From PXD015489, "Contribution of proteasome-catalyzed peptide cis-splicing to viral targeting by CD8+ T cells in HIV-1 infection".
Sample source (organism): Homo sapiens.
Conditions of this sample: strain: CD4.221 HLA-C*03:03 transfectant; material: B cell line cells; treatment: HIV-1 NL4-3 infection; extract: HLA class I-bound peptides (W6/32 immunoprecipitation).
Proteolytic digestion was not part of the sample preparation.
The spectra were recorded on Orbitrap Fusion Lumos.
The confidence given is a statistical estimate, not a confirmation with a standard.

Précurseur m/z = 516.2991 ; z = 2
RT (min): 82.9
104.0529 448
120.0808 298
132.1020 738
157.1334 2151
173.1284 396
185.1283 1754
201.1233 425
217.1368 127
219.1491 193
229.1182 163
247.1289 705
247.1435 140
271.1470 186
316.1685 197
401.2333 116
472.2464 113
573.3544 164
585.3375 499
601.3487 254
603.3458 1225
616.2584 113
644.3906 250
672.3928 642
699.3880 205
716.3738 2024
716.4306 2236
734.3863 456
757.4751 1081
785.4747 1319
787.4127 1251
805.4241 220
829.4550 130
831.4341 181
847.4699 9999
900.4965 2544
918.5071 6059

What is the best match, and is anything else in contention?
LAMLRSLDL
Match confidence: 99%

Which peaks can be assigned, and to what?
104.0529 -> imm(M) | 132.1020 -> y1 | 157.1334 -> a2 | 173.1284 -> internal SL-CO | 185.1283 -> b2 | 201.1233 -> internal SL | 229.1182 -> y2-H2O | 247.1289 -> y2 | 316.1685 -> b3 | 401.2333 -> internal MLR | 585.3375 -> y5-H2O | 603.3458 -> y5 | 716.4306 -> y6 | 757.4751 -> a7 | 785.4747 -> b7 | 829.4550 -> y7-H2O | 847.4699 -> y7 | 900.4965 -> b8 | 918.5071 -> y8

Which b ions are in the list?
b2, b3, b7 and b8.

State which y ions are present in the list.
y1, y2, y5, y6, y7 and y8.